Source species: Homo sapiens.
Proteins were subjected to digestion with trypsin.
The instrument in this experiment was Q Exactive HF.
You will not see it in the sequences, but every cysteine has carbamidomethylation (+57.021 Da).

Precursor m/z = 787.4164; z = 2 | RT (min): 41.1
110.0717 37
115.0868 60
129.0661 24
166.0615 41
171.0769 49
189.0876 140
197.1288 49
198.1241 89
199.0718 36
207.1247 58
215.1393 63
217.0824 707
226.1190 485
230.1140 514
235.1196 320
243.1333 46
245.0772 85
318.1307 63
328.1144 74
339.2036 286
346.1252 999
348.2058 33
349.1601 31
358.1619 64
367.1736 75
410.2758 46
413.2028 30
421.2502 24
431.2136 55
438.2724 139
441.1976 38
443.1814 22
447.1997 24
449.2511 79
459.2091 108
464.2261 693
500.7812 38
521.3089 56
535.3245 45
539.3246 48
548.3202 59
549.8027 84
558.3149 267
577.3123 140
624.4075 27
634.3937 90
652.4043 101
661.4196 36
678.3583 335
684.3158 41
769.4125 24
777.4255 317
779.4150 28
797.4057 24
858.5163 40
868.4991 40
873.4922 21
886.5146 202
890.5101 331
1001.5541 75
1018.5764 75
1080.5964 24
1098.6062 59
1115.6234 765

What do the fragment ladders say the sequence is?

Precursor m/z 787.4164, charge 2+, neutral mass 1572.818 Da.

The y series is read from the C-terminus and starts from water plus a proton (19.018):
y2 230.1140: +211.0962 = perhaps N + P (order unknown)
y3 367.1736: +137.0596 = H
y4 464.2261: +97.0525 = P
y5 577.3123: +113.0862 = L/I
y6 678.3583: +101.0460 = T
y7 777.4255: +99.0672 = V
y8 890.5101: +113.0846 = L/I
y9 1018.5764: +128.0663 = Q
y10 1115.6234: +97.0470 = P
Difference between MH+ and the last y ion: 458.20 = unidentified residues

The b ladder begins at 1.007 (a proton) and is read from the N-terminus:
b2 217.0824: +216.0751 = perhaps D + T, or E + S (order unknown)
b3 346.1252: +129.0428 = E
b4 459.2091: +113.0839 = L/I
b6 684.3158: +225.1067 = perhaps P + Q (order unknown)
b7 797.4057: +113.0899 = L/I

That gives (216.0751 Da)ELPQLVTLPH(211.0962 Da); these steps do not settle the rest. Read L as L or I.

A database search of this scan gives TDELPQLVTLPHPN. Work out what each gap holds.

TD weighs 216.075, for the gap of 216.0751.
PN weighs 211.096, for the gap of 211.0962.
Whole peptide: calculated 1572.815 Da, measured 1572.818.

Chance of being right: 99%
Peak annotations:
346.1252  b3
1115.6234  y10
217.0824  b2
464.2261  y4
230.1140  y2
226.1190  internal PQ
678.3583  y6
890.5101  y8
235.1196  internal PH
777.4255  y7
339.2036  internal LPQ
558.3149  y10^2
189.0876  a2
577.3123  y5
438.2724  internal PQLV
459.2091  b4
652.4043  internal PQLVTL
198.1241  internal PQ-28
245.0772  internal DE
549.8027  y10-17^2
449.2511  internal TLPH
1018.5764  y9
367.1736  y3
328.1144  b3-18
358.1619  internal DEL
215.1393  internal TL
318.1307  a3
1098.6062  y10-17
207.1247  internal PH-28
431.2136  a4
197.1288  internal TL-18
243.1333  internal EL
684.3158  b6
441.1976  b4-18
500.7812  y9-18^2
110.0717  H immonium
199.0718  b2-18
348.2058  internal LPH
349.1601  y3-18
769.4125  a7
797.4057  b7
447.1997  y4-17
873.4922  y8-17